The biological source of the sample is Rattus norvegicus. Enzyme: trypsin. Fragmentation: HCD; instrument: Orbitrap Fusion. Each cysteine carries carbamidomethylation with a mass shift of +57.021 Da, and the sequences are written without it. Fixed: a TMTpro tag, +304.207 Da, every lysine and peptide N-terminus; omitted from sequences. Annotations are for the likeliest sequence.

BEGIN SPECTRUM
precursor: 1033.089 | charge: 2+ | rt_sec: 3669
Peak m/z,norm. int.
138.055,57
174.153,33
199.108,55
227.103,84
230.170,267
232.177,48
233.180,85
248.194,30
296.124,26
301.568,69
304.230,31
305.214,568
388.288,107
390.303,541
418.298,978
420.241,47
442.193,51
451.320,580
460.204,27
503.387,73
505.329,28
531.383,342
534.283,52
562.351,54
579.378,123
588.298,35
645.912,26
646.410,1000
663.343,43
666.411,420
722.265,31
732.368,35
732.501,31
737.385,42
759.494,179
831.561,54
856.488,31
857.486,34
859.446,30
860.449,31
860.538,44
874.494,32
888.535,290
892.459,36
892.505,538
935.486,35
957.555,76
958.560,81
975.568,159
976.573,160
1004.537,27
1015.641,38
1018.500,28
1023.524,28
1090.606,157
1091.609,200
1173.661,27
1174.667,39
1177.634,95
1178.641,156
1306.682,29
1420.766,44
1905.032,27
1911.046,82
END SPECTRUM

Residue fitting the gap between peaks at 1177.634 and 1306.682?
The gap equals 129.048 and corresponds to glutamate (E), which has a residue mass of 129.043.

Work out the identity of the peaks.
451.320 (y1 +K) | 579.378 (y2 +Q) | 666.411 (y3 +S) | 892.505 (y5 +PE) | 1090.606 (y7 +PT) | 1177.634 (y8 +S) | 1306.682 (y9 +E) | 418.298 (b1 +L) | 531.383 (b2 +I) | 646.410 (b3 +D) | 759.494 (b4 +L) | 888.535 (b5 +E) | 975.568 (b6 +S) | 1173.661 (b8 +PT) | 562.351 (y2-17) | 874.494 (y5-18) | 957.555 (b6-18) | 390.303 (a1) | 503.387 (a2) | 860.538 (a5) | 199.108 (int PT) | 227.103 (int PE) | 442.193 (int PESQ) | 305.214 (intact tag) | 958.560 (b6-18 13C) | 976.573 (b6 13C) | 1091.609 (y7 13C) | 1174.667 (b8 13C)

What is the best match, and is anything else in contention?
LIDLESPTPESQK
Confidence: almost certain
Lower-ranked matches: n/a